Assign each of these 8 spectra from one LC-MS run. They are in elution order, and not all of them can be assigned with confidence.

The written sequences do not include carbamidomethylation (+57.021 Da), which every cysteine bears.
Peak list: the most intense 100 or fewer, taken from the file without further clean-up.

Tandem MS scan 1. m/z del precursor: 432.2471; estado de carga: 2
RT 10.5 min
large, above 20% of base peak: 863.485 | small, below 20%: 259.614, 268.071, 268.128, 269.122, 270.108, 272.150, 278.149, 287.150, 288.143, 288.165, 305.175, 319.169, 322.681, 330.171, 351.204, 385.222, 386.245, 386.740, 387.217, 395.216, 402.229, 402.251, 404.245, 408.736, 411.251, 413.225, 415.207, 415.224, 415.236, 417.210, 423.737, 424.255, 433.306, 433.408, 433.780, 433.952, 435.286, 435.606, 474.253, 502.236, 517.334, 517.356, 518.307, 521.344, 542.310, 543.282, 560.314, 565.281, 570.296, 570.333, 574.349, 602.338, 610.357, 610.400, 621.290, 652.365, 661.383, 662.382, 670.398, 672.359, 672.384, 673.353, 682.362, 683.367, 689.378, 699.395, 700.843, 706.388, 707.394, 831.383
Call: FRQLGSR (low, 60%); other (low, 40%)
Matched peaks: 863.485 -> parent, 560.314 -> y5, 602.338 -> b5, 699.395 -> y6-NH3, 689.378 -> b6, 542.310 -> y5-H2O, 272.150 -> y5-NH3^2+, 287.150 -> b2-NH3, 543.282 -> y5-NH3, 319.169 -> y3, 423.737 -> parent-NH3^2+, 415.224 -> y4-NH3, 672.359 -> b6-NH3, 404.245 -> a3, 415.207 -> b3-NH3, 574.349 -> a5

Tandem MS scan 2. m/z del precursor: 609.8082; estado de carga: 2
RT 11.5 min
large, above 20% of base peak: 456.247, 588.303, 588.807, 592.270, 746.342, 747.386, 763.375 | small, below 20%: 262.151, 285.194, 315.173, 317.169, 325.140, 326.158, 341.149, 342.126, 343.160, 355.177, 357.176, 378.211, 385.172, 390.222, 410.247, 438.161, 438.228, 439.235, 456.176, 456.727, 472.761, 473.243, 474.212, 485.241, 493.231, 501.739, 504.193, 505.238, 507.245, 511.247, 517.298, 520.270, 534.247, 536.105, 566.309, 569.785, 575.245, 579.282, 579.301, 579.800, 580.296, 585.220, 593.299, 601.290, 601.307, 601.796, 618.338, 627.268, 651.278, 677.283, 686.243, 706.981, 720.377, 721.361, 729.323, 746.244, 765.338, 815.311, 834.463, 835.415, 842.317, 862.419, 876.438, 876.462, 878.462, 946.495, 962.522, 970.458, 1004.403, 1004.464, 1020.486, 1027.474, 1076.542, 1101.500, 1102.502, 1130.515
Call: not identified

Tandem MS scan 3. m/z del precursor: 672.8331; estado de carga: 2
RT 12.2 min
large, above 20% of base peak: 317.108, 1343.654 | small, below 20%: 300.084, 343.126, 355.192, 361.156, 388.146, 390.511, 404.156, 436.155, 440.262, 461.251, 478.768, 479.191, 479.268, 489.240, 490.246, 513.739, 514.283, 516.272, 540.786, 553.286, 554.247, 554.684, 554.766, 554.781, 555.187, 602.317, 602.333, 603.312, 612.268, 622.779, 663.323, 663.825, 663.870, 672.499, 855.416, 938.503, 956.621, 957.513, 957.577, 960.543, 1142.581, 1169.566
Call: none found
A peptide near this m/z would explain some peaks: SNDAPEKIAENR/2 at m/z 672.33, with 317.108 -> b3, 388.146 -> b4, 489.240 -> y4, 855.416 -> b8, 1142.581 -> y10

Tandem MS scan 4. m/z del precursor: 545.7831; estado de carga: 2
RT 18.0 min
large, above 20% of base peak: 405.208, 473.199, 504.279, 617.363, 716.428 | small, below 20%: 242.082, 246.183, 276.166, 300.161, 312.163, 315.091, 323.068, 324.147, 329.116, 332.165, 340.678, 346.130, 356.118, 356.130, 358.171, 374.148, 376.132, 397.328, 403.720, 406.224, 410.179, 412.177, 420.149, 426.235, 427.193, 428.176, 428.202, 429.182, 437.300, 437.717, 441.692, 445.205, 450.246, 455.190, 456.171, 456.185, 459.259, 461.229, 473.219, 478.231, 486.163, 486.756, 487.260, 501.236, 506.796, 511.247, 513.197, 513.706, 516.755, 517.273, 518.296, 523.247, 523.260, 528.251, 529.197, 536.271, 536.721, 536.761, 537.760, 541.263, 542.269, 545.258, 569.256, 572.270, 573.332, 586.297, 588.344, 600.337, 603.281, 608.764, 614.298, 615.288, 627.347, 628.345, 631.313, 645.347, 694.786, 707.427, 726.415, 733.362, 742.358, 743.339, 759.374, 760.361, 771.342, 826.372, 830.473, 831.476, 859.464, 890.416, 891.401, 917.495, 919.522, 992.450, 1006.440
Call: DGSNVIVTER at M+1 (high, 90%)
Matched peaks: 617.363 -> y5, 504.279 -> y4, 405.208 -> y3, 716.428 -> y6, 473.199 -> b5, 830.473 -> y7, 445.205 -> a5, 356.118 -> b4-H2O, 831.476 -> y7 iso1, 536.271 -> parent-H2O^2+, 455.190 -> b5-H2O, 456.171 -> b5-NH3, 358.171 -> int. GSNV, 569.256 -> b6-NH3, 459.259 -> y8^2+, 917.495 -> y8, 536.761 -> parent-NH3^2+, 600.337 -> y5-NH3, 450.246 -> y8-H2O^2+
Looks chimeric with: VTMQNLNDR/2 at m/z 545.77, with 332.165 -> b3, 517.273 -> y4, 631.313 -> y5, 759.374 -> y6, 890.416 -> y7

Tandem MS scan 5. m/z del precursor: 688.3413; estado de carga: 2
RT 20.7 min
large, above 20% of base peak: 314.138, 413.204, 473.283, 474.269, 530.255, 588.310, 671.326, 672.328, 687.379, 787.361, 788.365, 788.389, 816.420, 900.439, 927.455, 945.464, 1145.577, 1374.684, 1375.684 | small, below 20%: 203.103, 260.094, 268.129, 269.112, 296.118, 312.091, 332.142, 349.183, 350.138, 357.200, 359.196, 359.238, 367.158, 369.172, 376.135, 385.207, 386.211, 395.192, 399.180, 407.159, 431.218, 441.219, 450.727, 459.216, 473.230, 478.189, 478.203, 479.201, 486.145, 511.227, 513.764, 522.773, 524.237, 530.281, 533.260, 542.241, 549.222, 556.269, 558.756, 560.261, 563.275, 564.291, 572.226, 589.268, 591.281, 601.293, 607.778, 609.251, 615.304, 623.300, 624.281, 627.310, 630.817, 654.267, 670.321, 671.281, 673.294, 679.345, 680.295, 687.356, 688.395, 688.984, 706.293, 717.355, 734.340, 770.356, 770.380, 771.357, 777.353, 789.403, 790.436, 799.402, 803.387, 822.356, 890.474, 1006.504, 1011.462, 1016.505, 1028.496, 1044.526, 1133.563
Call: unknown

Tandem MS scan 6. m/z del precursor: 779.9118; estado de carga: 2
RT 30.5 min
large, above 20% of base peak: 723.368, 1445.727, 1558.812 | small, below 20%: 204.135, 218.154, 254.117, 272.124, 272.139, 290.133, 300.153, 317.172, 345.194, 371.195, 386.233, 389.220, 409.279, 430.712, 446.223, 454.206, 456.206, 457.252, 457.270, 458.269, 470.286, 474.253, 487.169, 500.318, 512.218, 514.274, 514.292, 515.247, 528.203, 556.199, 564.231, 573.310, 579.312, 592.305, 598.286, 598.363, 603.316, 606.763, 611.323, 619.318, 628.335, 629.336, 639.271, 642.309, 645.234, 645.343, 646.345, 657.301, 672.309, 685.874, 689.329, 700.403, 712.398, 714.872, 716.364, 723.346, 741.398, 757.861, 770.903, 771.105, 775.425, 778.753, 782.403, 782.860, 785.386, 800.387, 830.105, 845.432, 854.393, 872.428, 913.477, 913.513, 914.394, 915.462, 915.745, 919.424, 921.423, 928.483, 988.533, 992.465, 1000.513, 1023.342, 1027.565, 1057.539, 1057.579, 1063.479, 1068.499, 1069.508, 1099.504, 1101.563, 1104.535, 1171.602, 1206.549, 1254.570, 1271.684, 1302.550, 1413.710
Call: no reliable match

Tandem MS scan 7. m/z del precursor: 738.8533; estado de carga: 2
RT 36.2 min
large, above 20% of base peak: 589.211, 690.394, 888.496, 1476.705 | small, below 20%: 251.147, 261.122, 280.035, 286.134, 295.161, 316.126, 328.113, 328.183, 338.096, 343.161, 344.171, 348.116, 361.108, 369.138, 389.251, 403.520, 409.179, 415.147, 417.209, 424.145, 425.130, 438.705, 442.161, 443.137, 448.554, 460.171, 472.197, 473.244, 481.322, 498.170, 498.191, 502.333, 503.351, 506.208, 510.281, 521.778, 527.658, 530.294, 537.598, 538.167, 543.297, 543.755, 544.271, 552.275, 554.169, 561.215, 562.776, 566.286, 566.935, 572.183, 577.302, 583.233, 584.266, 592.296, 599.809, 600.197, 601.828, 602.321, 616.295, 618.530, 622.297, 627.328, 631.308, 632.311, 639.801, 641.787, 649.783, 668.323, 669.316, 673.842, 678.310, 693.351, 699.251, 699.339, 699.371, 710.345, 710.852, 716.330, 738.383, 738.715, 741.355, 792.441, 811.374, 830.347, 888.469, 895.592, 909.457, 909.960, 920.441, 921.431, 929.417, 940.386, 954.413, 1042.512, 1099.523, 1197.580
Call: unknown

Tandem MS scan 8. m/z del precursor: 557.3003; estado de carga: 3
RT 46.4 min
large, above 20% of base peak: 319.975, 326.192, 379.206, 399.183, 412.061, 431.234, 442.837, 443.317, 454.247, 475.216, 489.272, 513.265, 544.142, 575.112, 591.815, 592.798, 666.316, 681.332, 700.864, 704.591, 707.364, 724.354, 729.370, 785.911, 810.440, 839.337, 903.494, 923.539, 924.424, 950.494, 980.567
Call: no confident match

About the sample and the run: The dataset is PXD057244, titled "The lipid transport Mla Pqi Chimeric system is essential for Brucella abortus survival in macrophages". Sample: Brucella abortus. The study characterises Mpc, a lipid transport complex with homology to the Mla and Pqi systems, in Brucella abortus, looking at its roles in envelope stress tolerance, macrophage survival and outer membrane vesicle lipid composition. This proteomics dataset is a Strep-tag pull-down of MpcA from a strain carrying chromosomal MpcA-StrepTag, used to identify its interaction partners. Digest: trypsin. Recorded on timsTOF Pro.